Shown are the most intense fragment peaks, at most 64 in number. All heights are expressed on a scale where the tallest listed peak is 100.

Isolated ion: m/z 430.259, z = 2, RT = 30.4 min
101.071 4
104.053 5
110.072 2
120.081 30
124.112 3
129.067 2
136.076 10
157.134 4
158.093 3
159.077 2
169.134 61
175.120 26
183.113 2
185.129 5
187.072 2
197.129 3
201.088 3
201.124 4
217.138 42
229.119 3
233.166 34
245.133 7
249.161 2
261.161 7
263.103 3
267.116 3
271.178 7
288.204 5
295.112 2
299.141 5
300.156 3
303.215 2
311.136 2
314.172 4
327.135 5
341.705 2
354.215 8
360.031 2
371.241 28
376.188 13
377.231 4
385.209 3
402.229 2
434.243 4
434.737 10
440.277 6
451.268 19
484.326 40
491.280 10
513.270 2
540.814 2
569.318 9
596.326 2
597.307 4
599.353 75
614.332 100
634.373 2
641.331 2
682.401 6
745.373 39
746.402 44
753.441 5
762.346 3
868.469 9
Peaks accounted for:
ion	m/z
y1 +R	175.12
y3 +PV	371.24
y4 +I	484.33
y5 +D	599.35
b2 +LF	261.16
b3 +D	376.19
y1-NH3	158.09
y3-NH3	354.22
a2	233.17
imm(F)	120.08
Possible identities: {"LFDIPVR": "90%"}
Formula: C41H66N10O10
Calculated monoisotopic mass: 858.4963 Da
Backbone bonds with an ion: 4 of 6
Source protein: Carbamoyl phosphate synthase large chain (carB, Q6LYH8)
Location: 991-997
Species: Methanococcus maripaludis
Precursor neutral mass: 858.503 Da
Another precursor seems to contribute: LAEAQQVLDALEHKR/4 at m/z 430.99, with b2 185.13, y2 303.22, b3 314.17, b4 385.21, y3 440.28, b5 513.27, y4 569.32, b6 641.33, y5 682.40, y6 753.44, y7 868.47

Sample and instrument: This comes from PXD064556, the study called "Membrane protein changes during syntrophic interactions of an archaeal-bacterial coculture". The study's record names Nitratidesulfovibrio vulgaris str. Hildenborough and Methanococcus maripaludis S2. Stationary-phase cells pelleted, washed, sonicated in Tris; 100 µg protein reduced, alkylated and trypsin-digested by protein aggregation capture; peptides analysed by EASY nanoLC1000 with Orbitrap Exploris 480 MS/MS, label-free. The sample: material: whole cells; medium: CCMA medium, anaerobic, 37 °C; time: stationary phase. Enzyme used for proteolysis: trypsin. Fragmentation was carried out by HCD, with Orbitrap Exploris 480 as the instrument.